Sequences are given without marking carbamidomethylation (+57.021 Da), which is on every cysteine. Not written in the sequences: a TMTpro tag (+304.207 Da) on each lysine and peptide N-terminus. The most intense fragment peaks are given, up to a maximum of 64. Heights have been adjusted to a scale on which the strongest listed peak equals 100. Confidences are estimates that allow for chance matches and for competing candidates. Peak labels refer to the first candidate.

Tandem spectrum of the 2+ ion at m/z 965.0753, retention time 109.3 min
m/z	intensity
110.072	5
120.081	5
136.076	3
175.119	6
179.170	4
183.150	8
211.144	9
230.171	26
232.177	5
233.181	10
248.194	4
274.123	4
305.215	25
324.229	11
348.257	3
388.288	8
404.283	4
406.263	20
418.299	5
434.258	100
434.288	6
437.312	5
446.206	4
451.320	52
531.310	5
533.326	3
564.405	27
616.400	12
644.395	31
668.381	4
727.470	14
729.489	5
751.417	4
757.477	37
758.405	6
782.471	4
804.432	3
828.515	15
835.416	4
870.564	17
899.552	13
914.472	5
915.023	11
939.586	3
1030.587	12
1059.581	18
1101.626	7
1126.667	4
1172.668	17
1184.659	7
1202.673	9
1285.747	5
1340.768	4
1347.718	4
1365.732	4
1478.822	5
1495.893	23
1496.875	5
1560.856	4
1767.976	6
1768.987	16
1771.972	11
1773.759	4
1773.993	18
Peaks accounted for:
* 136.076 = Y immonium
* 183.150 = internal PL-CO
* 211.144 = internal PL
* 274.123 = internal LC
* 305.215 = whole tag
* 324.229 = internal PLL
* 406.263 = a1
* 434.258 = b1
* 434.288 = y1-NH3
* 437.312 = internal PLLL
* 446.206 = internal LCAT
* 451.320 = y1
* 531.310 = b2
* 564.405 = y2
* 616.400 = a3
* 644.395 = b3
* 668.381 = internal PLLLCA
* 727.470 = y3
* 757.477 = b4
* 828.515 = y4
* 870.564 = b5
* 899.552 = y5
* 1030.587 = b6
* 1059.581 = y6
* 1101.626 = b7
* 1172.668 = y7
* 1184.659 = b8-H2O
* 1202.673 = b8
* 1285.747 = y8
* 1347.718 = b9-H2O
* 1365.732 = b9
* 1478.822 = b10
* 1495.893 = y10
Assignment: EPLLLCATYLK
Assignment confidence: 99%
Mods: only the fixed ones
Chemical formula: C77[13C]14H151N15[15N]4O23S
Calculated mass: 1928.1302 Da
Error: +3.0 ppm
Cleavages seen: 10 of 10
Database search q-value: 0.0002
Protein: Intraflagellar transport protein 122 homolog (IFT122, Q9HBG6)
Location: 806-816
Protein's organism: Homo sapiens
Neutral mass: 1928.136 Da
Order taken from the database: none

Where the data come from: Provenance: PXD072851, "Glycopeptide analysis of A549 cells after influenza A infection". Sample conditions: organism: Homo sapiens; influenza A virus; strain: A549; material: cells; fraction: F14. The proteins had been digested by trypsin. MS/MS fragmentation: HCD.